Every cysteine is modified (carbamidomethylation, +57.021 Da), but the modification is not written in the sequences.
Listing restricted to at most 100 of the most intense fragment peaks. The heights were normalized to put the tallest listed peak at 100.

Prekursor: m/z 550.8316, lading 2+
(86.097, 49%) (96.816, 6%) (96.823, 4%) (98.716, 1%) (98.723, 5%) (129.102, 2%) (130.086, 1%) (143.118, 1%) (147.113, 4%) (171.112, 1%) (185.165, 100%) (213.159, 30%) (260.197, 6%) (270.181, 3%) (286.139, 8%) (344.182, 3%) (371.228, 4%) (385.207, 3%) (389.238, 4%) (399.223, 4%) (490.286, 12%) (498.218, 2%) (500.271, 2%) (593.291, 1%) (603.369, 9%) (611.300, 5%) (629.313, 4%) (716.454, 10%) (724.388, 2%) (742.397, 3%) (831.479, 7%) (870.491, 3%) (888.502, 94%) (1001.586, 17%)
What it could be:
- VLGDLLTELK: 0.99
Theoretical neutral mass: 1099.6489 Da
Mass error: -0.2 ppm
Matched intensity: 91%
Bond coverage: 9 of 9
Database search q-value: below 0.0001
Order not fixed by the main ion series: none
Ions assigned: Imm-L/I at 86.097; y1-H2O at 129.102; y1-NH3 at 130.086; internal LG-CO at 143.118; y1 at 147.113; internal LG at 171.112; a2 at 185.165; b2 at 213.159; y2 at 260.197; b3 at 270.181; internal LGD at 286.139; internal LTE at 344.182; y3-H2O at 371.228; b4 at 385.207; y3 at 389.238; internal LGDL at 399.223; y4 at 490.286; y5 at 603.369; y6 at 716.454; y7 at 831.479; y8-H2O at 870.491; y8 at 888.502; y9 at 1001.586

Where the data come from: Recorded for this sample: organism: Synechococcus; treatment: cyanophage infection. Protein digestion was performed with trypsin. Instrument: Q Exactive (fragmentation by HCD).